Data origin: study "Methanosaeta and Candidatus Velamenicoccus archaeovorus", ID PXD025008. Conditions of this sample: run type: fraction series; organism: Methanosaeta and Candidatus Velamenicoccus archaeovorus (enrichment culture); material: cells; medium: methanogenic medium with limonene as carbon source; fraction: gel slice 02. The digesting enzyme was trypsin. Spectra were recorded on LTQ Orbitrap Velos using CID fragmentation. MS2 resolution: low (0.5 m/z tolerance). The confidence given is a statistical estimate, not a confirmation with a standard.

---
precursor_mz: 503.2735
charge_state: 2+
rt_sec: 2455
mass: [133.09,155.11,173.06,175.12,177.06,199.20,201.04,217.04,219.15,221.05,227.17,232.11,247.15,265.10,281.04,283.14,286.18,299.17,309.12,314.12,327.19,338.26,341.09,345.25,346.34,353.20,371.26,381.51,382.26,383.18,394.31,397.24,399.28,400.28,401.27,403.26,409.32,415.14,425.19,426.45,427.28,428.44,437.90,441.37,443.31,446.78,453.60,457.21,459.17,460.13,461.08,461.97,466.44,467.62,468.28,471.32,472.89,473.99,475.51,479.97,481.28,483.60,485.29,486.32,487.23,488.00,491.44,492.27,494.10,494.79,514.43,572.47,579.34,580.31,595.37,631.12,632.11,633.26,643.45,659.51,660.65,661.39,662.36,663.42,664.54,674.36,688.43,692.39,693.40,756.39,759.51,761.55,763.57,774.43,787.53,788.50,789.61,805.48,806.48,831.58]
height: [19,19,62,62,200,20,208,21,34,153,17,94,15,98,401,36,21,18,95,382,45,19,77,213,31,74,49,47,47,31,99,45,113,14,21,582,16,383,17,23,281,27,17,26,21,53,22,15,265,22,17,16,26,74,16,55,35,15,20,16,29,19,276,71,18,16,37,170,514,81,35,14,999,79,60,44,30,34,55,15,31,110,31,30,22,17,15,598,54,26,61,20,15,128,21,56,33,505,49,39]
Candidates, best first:
  AELLSM(ox)LGR [0.99]
Theoretical neutral mass: 1004.5325 Da
Bonds covered: 7 of 8
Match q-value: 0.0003
Order taken from the database: A1-E2
Marked peaks: a2 at 173.06, y1 at 175.12, b2 at 201.04, y2 at 232.11, a3 at 286.18, b3 at 314.12, y3-H2O at 327.19, y3 at 345.25, y7-H2O 2+ at 394.31, a4 at 399.28, y7 2+ at 403.26, b4 at 427.28, b4 isotope at 428.44, y4 at 492.27, parent-H2O 2+ at 494.10, b5 at 514.43, y5 at 579.34, y5 isotope at 580.31, b6 at 661.39, b6 isotope at 662.36, y6 at 692.39, y6 isotope at 693.40, b7-H2O at 756.39, b7 at 774.43, y7-H2O at 787.53, y7-NH3 at 788.50, y7-NH3 isotope at 789.61, y7 at 805.48, y7 isotope at 806.48, b8 at 831.58